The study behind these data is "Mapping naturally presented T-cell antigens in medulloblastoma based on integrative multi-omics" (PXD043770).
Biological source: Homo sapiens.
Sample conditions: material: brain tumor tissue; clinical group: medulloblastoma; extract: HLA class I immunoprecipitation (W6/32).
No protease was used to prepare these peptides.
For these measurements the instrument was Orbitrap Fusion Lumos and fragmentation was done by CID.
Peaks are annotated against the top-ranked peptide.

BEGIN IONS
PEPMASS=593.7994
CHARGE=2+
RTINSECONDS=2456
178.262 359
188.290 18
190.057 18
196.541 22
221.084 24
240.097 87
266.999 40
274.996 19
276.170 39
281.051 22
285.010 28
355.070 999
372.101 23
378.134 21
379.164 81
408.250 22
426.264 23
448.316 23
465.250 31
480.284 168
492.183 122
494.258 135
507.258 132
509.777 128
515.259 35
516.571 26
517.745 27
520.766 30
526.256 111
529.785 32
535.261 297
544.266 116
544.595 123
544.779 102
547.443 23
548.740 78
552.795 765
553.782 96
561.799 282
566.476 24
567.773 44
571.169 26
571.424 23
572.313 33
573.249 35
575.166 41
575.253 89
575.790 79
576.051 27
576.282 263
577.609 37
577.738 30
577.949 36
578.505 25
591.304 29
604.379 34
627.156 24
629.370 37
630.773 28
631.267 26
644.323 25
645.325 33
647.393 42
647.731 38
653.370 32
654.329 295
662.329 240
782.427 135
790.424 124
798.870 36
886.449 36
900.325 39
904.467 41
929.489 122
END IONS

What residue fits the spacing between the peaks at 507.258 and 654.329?
The step is 147.071; phenylalanine (F) has residue mass 147.068 and matches it.

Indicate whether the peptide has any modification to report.
Yes. Present: oxidation on M8.

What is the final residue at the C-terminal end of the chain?
V (valine).

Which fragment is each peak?
379.164: y3 +NM(ox)V
507.258: y4 +K
654.329: y5 +F
782.427: y6 +K
929.489: y7 +F
465.250: y7^2+
535.261: b8^2+
520.766: y8-NH3^2+
240.097: b2-H2O
515.259: b4-H2O
662.329: b5-H2O
790.424: b6-H2O
904.467: b7-H2O
526.256: b8-H2O^2+
561.799: parent-CH4SO^2+

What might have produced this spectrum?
{"EQFKFKNM(ox)V": "99%"}

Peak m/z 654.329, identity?
The ion at m/z 654.329 is y5, corresponding to the last 5 residues (FKNMV), charge 1+.

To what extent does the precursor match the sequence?
The m/z calculates to 593.7999, so the error is -0.8 ppm.